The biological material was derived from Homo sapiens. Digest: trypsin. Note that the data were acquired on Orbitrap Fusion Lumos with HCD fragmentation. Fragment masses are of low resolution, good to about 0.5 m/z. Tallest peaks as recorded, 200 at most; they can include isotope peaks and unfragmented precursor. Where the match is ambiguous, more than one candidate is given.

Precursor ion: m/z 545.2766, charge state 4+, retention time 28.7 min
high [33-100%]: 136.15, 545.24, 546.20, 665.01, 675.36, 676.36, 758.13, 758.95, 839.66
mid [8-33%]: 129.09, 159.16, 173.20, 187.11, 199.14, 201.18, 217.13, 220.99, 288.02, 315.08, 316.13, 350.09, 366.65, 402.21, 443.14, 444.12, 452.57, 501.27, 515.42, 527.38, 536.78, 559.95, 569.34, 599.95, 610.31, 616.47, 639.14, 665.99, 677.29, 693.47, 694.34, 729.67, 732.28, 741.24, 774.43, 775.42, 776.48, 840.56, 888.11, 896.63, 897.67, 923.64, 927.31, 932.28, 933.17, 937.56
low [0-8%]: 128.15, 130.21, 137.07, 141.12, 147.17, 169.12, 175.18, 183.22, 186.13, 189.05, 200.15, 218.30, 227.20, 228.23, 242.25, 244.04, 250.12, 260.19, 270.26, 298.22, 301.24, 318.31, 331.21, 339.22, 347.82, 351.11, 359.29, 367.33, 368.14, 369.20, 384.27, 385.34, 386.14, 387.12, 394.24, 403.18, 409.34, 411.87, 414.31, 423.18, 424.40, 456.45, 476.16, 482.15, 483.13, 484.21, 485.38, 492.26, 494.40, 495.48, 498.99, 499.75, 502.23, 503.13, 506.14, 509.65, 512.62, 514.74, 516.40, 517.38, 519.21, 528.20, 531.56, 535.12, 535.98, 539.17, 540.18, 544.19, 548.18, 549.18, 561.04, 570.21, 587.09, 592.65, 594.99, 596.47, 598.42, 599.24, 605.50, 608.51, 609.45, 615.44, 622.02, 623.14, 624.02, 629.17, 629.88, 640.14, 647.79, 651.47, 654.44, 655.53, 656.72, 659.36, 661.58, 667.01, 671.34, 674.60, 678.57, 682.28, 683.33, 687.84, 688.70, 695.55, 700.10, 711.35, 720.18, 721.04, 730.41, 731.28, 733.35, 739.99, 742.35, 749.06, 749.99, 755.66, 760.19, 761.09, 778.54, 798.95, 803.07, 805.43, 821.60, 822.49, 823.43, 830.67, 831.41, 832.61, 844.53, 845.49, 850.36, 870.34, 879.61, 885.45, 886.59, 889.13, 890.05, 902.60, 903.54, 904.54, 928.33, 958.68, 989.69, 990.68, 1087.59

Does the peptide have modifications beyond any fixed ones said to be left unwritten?
No modification to report.

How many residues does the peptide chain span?
19 amino acid residues.

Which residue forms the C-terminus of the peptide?
Lysine [K].

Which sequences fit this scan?
VTDANYGELQEHKAQAYLK
Confidence in the match: confident

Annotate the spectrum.
758.13 is y13(2+) | 136.15 is imm. Y | 676.36 is y6-NH3 | 665.01 is y11(2+) | 839.66 is y14(2+) | 675.36 is y6-H2O | 896.63 is y15(2+) | 173.20 is a2 | 932.28 is y16(2+) | 729.67 is y12(2+) | 201.18 is b2 | 129.09 is y1-H2O | 677.29 is y6-NH3 13C | 501.27 is b5 | 693.47 is y6 | 989.69 is y17(2+) | 958.68 is y8 | 147.17 is y1 | 608.51 is y10(2+) | 260.19 is y2 | 821.60 is y7 | 1087.59 is y9 | 423.18 is y3 | 850.36 is b8

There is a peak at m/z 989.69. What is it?
Ion y17(2+) is the peak at m/z 989.69: the last 17 residues (DANYGELQEHKAQAYLK), charge 2+.

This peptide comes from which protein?
V-set and transmembrane domain-containing protein 2A (VSTM2A, Q8TAG5), residues 129 to 147.

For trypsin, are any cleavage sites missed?
The peptide has 1, after K13.

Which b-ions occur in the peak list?
b2, b5 and b8.